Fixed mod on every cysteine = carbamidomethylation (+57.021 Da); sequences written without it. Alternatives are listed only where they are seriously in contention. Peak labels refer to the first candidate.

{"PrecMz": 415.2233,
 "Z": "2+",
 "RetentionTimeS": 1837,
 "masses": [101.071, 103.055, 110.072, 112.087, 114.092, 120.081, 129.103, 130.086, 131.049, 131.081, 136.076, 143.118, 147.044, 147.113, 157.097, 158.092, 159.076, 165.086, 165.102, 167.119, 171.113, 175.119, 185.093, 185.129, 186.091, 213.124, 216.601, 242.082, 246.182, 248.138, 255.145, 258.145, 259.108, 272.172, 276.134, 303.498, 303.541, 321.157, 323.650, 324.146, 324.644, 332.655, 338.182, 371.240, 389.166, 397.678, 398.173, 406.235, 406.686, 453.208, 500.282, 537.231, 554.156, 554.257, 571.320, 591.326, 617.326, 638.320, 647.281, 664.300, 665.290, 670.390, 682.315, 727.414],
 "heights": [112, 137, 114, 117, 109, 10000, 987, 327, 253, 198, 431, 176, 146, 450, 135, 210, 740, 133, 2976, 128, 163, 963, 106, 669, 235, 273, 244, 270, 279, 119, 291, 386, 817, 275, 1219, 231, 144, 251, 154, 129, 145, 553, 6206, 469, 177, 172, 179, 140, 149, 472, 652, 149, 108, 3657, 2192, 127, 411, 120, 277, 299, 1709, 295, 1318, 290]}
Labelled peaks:
* 147.11 = y1
* 246.18 = y2
* 617.33 = y6
* 213.12 = b2
* 129.10 = y1-18
* 130.09 = y1-17
* 185.13 = a2
Candidate peptides:
1. [+42.0106]-AVNAADVK (90%)
PTMs: acetylation on the N-terminus; Calculated mass: 828.4341 Da; Matched intensity: 7%; Backbone bonds with an ion: 3 of 7; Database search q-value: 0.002; Neutral mass: 828.432 Da
Likely interfering peptide: TGVAEVPR (2+), giving b2 159.08, y1 175.12, b3 258.15, y2 272.17, y3 371.24, y4 500.28, y5 571.32, y6 670.39, y7 727.41

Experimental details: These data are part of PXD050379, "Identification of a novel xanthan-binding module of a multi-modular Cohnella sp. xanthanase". Sampled organism(s): Cohnella sp. The peptides come from proteins digested with trypsin. The spectra come from Q Exactive HF, and fragmentation was by HCD.